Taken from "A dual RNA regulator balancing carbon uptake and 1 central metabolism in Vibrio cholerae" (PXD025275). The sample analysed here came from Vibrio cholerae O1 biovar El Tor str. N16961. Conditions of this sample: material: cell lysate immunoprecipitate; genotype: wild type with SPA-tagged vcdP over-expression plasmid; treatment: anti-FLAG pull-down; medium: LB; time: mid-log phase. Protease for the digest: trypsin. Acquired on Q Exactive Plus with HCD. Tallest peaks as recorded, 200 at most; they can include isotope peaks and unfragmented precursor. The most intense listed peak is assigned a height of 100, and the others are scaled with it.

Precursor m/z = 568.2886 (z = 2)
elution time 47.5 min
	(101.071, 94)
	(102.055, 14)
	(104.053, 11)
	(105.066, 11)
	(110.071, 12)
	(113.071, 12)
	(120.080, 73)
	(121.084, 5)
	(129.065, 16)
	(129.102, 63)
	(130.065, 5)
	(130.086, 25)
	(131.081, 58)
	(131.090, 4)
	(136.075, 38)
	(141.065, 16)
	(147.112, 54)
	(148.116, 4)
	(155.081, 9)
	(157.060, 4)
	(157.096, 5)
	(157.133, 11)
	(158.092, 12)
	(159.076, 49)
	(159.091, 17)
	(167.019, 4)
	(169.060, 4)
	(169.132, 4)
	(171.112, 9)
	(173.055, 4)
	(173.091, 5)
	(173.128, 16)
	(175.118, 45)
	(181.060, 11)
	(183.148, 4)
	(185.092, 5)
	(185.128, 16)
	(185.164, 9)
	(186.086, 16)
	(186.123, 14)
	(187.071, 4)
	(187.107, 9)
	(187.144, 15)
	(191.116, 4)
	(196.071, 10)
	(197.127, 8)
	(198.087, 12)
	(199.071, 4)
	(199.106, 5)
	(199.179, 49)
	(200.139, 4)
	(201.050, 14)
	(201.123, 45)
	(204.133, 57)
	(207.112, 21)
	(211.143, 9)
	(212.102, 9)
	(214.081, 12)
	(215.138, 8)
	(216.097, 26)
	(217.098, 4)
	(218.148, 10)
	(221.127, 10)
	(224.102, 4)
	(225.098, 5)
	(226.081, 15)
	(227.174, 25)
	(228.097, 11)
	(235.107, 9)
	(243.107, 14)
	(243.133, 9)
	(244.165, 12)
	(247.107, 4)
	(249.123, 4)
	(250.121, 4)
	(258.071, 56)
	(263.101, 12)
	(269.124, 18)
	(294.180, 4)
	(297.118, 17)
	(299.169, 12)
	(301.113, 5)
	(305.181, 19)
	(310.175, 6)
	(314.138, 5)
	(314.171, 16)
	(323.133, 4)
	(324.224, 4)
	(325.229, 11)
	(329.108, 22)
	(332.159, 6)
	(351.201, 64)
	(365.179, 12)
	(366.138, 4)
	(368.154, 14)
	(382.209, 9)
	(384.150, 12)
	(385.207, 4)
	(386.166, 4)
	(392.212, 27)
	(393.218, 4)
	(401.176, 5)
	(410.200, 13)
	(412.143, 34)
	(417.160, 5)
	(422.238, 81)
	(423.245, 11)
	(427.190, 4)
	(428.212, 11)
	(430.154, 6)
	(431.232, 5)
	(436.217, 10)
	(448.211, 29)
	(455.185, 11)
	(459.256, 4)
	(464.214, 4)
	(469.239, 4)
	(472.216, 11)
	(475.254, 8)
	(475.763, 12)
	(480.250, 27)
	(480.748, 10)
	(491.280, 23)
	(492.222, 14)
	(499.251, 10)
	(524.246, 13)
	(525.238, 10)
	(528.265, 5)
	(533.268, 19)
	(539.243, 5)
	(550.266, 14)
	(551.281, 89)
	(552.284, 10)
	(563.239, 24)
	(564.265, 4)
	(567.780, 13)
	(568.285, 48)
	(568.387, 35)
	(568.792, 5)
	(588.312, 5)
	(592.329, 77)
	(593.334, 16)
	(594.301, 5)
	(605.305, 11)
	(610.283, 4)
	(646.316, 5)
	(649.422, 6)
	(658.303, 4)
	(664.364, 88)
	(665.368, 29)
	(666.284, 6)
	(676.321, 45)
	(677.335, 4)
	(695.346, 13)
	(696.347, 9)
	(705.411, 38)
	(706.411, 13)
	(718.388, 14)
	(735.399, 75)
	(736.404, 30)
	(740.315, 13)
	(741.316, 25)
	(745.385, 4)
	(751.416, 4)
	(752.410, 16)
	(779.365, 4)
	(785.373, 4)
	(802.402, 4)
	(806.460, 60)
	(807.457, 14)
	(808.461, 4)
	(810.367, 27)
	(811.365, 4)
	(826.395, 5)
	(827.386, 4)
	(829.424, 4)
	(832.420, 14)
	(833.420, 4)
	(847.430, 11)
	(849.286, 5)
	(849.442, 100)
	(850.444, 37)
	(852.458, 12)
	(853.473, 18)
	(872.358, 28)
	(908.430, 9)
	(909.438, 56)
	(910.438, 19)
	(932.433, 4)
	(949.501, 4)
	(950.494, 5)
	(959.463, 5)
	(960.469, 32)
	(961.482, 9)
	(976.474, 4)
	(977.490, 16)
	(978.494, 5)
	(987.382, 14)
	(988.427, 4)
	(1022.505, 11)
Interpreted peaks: immonium Q at 101.071 | immonium E at 102.055 | immonium F at 120.080 | immonium F iso1 at 121.084 | y1-H2O at 129.102 | y1-NH3 at 130.086 | a2 at 131.081 | y1-NH3 iso1 at 131.090 | b2-H2O at 141.065 | y1 at 147.112 | y1 iso1 at 148.116 | b2 at 159.076 | y2-H2O at 186.123 | y2-NH3 at 187.107 | y2 at 204.133 | b3-H2O at 269.124 | int NAL at 299.169 | int ALE at 314.171 | y3 at 351.201 | b4-NH3 at 384.150 | int ALEA at 385.207 | b4 at 401.176 | y4 at 422.238 | y4 iso1 at 423.245 | int NALE at 428.212 | b5-NH3 at 455.185 | b5 at 472.216 | y9-H2O²⁺ at 480.250 | y9-H2O²⁺ iso1 at 480.748 | y5-H2O at 533.268 | y5 at 551.281 | y5 iso1 at 552.284 | p²⁺ at 568.285 | p²⁺ iso1 at 568.792 | y6 at 664.364 | y6 iso1 at 665.368 | y7 at 735.399 | y7 iso1 at 736.404 | b8 at 785.373 | y8-NH3 at 832.420 | y8-NH3 iso1 at 833.420 | y8 at 849.442 | y8 iso1 at 850.444 | y9-NH3 at 960.469
Shortlist:
1) ASQNALEAFGK	secure, 99%
Modified residues: none; Chemical formula: C49H78N14O17; Calculated mass: 1134.5669 Da; Matched intensity: 42%; Backbone bonds with an ion: 9 of 10; Residues the ladder does not order: A1-S2